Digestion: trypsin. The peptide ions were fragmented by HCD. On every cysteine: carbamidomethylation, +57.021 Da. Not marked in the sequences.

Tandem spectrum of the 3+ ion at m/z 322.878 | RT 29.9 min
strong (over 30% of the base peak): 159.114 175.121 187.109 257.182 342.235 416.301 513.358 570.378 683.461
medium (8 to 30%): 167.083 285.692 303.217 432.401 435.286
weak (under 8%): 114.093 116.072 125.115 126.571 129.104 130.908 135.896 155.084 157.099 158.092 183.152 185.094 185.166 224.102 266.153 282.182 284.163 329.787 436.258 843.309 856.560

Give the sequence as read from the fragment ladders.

The neutral mass calculated from the precursor m/z 322.878 and charge 3+ is 965.612 Da.

y ladder, starting at 19.018 for water plus a proton, read from the C-terminus:
y1 175.121: +156.103 = R
y2 303.217: +128.096 = K
y3 416.301: +113.084 = L/I
y4 513.358: +97.057 = P
y5 570.378: +57.020 = G
y6 683.461: +113.083 = L/I
Between the last y ion and the whole peptide (MH+): 283.16 = a gap of unknown composition

Reading the b ions from the N-terminus, with a proton (1.007) as the start:
b2 185.094: +184.087 = perhaps P + S (order unknown)
b3 284.163: +99.069 = V

From these steps alone: <184.087>VLGPLKR. L = Leu or Ile.

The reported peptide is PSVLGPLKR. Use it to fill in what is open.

184.087 = PS (calculated 184.085)
Its calculated mass is 965.602 Da, and the precursor gives 965.612.

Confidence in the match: very strong
Annotation:
- 175.12: y1+ +R
- 303.22: y2+ +K
- 416.30: y3+ +L
- 513.36: y4+ +P
- 257.18: y4++
- 570.38: y5+ +G
- 285.69: y5++
- 683.46: y6+ +L
- 342.24: y6++
- 435.29: y8++ +SV
- 185.09: b2+ +PS
- 284.16: b3+ +V
- 158.09: y1-NH3+
- 167.08: b2-H2O+
- 266.15: b3-H2O+
- 436.26: b5-H2O+
- 157.10: a2+
- 155.08: internal GP
- 159.11: internal SV-CO
- 187.11: internal SV